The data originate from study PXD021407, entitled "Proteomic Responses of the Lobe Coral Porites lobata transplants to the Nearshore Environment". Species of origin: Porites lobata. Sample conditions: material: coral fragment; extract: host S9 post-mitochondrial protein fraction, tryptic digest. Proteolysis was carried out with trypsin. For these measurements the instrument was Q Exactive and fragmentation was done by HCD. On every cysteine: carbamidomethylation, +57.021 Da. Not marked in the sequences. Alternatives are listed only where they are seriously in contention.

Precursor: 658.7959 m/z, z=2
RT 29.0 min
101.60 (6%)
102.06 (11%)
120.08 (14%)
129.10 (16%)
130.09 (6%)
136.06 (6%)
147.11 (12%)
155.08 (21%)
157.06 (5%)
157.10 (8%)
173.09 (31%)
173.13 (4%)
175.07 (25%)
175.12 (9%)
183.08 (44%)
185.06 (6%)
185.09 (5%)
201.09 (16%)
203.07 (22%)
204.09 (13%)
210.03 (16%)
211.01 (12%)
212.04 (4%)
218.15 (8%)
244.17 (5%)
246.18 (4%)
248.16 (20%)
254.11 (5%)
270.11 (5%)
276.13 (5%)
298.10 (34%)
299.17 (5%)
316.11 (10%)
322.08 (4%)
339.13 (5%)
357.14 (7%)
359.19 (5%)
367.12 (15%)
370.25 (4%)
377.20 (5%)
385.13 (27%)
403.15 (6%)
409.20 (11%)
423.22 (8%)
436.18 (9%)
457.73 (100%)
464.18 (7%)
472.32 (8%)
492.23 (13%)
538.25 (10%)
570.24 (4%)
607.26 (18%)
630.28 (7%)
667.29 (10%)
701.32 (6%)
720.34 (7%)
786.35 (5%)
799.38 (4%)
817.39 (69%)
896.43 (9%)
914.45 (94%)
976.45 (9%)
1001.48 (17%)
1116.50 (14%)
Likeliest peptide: EADSPPIDDETK
Estimated confidence: secure, 99%
Next best: nothing close
Modifications: none
Error: -0.5 ppm
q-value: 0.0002
Organism: Porites lobata
Observed mass: 1315.577 Da
Matched peaks:
y1	147.11
y2	248.16
y3	377.20
y4	492.23
y5	607.26
y6	720.34
y7	817.39
y7 2+	409.20
y8	914.45
y8 2+	457.73
y9	1001.48
y10	1116.50
b2	201.09
b3	316.11
b4	403.15
y1-H2O	129.10
y1-NH3	130.09
y3-H2O	359.19
y7-H2O	799.38
y8-H2O	896.43
b2-H2O	183.08
b3-H2O	298.10
b4-H2O	385.13
a1	102.06
a2	173.09
internal SP-CO	157.10
internal DS-CO	175.07
internal DS-H2O	185.06
internal SP	185.09
internal DS	203.07
internal PPID	423.22
internal PPIDD	538.25
internal PIDDE	570.24
internal PPIDDE	667.29